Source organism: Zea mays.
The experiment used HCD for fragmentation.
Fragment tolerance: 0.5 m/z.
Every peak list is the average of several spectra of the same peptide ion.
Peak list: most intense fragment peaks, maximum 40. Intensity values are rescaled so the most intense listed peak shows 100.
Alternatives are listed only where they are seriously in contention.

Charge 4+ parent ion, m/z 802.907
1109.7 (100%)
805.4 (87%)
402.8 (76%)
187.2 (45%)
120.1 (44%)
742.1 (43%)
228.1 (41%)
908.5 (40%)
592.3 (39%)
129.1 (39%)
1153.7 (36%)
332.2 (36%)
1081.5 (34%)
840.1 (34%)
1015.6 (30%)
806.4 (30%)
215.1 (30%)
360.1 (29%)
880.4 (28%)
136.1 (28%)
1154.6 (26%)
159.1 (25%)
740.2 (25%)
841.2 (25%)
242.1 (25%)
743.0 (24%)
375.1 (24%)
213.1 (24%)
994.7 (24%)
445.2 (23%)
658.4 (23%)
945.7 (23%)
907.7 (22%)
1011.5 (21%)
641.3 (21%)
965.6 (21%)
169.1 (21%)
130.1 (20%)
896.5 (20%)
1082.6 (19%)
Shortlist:
* AGVFYDKVSNVTIWGNHSTTQVPDFLNAK (prob. 0.90)
PTMs: none
Elemental formula: C146H218N38O44
Theoretical neutral mass: 3207.5989 Da
Share of listed intensity explained: 42%
From protein: Malate dehydrogenase [NADP], chloroplastic (P15719)
Protein's organism: Zea mays
Peaks accounted for: 120.1 = immonium F; 129.1 = b2; 136.1 = immonium Y; 159.1 = immonium W; 228.1 = b3; 332.2 = y3; 375.1 = b4; 402.8 = y7^2; 445.2 = y4; 592.3 = y5; 641.3 = b12^2; 880.4 = b8; 907.7 = y16^2; 994.7 = y26^3; 1081.5 = b10; 1082.6 = b10 iso1; 1153.7 = b21^2